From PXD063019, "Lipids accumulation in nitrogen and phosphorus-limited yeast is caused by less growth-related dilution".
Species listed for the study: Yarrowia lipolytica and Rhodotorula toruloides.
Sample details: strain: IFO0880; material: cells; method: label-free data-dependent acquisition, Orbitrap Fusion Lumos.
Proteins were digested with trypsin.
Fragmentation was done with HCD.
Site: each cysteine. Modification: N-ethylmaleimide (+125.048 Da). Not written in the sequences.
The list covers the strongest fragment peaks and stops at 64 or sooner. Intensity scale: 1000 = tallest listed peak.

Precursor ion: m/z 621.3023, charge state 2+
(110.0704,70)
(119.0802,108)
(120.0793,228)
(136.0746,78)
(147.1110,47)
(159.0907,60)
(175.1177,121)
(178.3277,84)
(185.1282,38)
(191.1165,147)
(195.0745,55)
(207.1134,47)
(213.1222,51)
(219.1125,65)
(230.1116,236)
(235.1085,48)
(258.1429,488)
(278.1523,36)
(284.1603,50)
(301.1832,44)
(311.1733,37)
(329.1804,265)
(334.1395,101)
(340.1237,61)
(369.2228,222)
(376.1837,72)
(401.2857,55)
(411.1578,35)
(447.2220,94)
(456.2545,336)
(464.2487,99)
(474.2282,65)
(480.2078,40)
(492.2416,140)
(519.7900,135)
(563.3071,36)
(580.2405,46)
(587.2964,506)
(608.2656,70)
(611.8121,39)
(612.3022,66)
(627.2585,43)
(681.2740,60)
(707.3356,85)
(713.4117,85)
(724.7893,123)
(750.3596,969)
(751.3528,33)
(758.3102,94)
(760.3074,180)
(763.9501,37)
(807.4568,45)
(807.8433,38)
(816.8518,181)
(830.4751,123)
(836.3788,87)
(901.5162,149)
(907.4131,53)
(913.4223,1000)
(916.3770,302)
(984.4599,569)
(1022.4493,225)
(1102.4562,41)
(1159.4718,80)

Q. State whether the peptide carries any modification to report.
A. No.

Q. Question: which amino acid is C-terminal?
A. Arginine, symbol R.

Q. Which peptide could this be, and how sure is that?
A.
1. SGLAYYMSPPR	0.99

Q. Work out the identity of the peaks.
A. 136.07 = Y immonium, 175.12 = y1, 185.13 = internal LA, 207.11 = internal AY-28, 235.11 = internal AY, 258.14 = b3, 301.18 = a4, 311.17 = b4-18, 329.18 = b4, 369.22 = y3, 456.25 = y4, 464.25 = a5, 474.23 = b5-18, 492.24 = b5, 587.30 = y5, 612.30 = parent-18^2+, 750.36 = y6, 913.42 = y7, 984.46 = y8

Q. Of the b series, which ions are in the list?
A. b3, b4 and b5.

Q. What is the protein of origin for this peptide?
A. RHTO0S06e09208g1_1 (RHTO0S_06e09208g, A0A061AWP1, Rhodotorula toruloides), residues 338 to 348; it is shared, with other genes numbering 2.

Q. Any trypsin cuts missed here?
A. It has none.

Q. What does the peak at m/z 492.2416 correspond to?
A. The m/z 492.2416 peak is b5, meaning the first 5 residues (SGLAY), charge 1+.